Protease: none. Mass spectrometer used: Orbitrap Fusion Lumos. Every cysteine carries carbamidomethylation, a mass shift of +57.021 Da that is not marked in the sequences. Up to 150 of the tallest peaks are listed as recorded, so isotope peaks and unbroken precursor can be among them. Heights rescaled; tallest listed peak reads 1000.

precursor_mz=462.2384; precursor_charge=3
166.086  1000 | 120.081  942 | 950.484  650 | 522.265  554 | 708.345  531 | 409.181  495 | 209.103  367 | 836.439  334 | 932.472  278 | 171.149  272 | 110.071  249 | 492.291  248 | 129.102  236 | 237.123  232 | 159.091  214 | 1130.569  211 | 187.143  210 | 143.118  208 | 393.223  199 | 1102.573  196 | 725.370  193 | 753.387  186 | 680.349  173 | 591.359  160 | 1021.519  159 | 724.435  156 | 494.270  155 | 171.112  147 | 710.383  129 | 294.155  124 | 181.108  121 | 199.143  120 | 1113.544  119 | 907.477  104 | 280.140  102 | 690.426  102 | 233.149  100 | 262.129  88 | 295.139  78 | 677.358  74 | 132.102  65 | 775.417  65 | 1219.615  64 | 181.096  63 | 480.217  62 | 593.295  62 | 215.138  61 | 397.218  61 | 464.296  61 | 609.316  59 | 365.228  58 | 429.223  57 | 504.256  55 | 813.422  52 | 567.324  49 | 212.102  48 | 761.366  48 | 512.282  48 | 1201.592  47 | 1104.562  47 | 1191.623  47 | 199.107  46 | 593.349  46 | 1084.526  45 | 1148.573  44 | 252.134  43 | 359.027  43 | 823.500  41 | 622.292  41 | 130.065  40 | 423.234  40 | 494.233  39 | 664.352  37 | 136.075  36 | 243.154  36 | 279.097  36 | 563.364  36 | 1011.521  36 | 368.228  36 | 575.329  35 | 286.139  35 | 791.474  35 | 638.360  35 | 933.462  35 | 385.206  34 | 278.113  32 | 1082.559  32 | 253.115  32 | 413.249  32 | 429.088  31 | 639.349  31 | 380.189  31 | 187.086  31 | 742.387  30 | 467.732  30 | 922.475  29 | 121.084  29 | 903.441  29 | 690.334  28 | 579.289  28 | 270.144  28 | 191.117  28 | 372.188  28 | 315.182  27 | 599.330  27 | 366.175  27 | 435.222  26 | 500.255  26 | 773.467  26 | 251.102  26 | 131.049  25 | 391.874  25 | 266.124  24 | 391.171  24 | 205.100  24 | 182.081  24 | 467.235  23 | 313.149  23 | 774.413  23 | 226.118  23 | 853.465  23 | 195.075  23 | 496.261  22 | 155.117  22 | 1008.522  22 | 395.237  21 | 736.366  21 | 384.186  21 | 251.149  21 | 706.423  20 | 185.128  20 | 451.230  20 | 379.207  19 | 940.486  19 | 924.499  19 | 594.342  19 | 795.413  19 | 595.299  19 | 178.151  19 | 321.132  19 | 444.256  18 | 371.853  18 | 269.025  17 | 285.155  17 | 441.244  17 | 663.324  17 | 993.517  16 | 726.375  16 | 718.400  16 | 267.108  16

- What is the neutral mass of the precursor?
  From (m/z − 1.00728) × 3 we get 1383.693 Da.

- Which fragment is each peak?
  166.086	y1
237.123	y2
435.222	y4
677.358	y6
209.103	b2
280.140	b3
409.181	b4
522.265	b5
708.345	b6
836.439	b7
950.484	b8
1148.573	b10
1219.615	b11
262.129	b3-H2O
391.171	b4-H2O
504.256	b5-H2O
690.334	b6-H2O
932.472	b8-H2O
933.462	b8-NH3
467.235	b8-NH3 2+
1130.569	b10-H2O
181.108	a2
494.270	a5
680.349	a6
1191.623	a11
171.112	internal PT-CO
181.096	internal PT-H2O
199.107	internal PT
212.102	internal NP
252.134	internal PTA-H2O
270.144	internal PTA
295.139	internal NPT-H2O
313.149	internal NPT
315.182	internal WK
384.186	internal NPTA
385.206	internal AAEL
429.223	internal WKN
441.244	internal KNPT
110.071	Imm-H
120.081	Imm-F
159.091	Imm-W
121.084	Imm-F 13C

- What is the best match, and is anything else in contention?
  HAAELWKNPTAF, confident, 99%

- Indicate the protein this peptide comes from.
  Ubiquitin-conjugating enzyme E2 C (UBE2C, O00762, Homo sapiens), residues 151 to 162.

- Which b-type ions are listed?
  b2, b3, b4, b5, b6, b7, b8, b10 and b11.

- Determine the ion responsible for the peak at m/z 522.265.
  The peak at m/z 522.265 comes from b5, that is, the first 5 residues (HAAEL), charge 1+.